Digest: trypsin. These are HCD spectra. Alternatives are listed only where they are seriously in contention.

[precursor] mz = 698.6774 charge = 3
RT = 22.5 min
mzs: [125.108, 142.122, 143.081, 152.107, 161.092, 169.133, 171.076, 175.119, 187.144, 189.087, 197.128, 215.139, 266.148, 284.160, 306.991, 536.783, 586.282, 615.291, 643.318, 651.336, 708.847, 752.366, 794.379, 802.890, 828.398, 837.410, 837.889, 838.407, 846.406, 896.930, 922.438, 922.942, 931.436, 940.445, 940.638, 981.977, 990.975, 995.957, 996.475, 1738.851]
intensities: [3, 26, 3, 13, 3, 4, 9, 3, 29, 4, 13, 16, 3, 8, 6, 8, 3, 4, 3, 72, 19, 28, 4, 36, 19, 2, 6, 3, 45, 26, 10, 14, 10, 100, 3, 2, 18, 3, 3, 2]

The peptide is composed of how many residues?
Residues: 19.

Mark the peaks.
y1: 175.119
y9++: 536.783
y11++: 651.336
y12++: 708.847
y13++: 752.366
y14++: 802.890
y15++: 846.406
y16++: 896.930
y17++: 940.445
y18++: 990.975
b2: 215.139
y7-NH3: 828.398
y14-NH3++: 794.379
y15-NH3++: 837.889
y17-H2O++: 931.436
b2-H2O: 197.128
b3-H2O: 284.160
a2: 187.144
internal-TS-CO: 161.092
internal-TS-H2O: 171.076
internal-TS: 189.087

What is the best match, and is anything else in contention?
1. LTSTSTSDTQNINNSAQRR | 99%

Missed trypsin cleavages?
1, C-terminal to R18.

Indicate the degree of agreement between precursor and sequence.
Taking 698.6772 as the calculated m/z, the error equals +0.3 ppm.

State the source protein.
Fibroblast growth factor receptor substrate 2 (FRS2, Q8WU20), residues 325 to 343.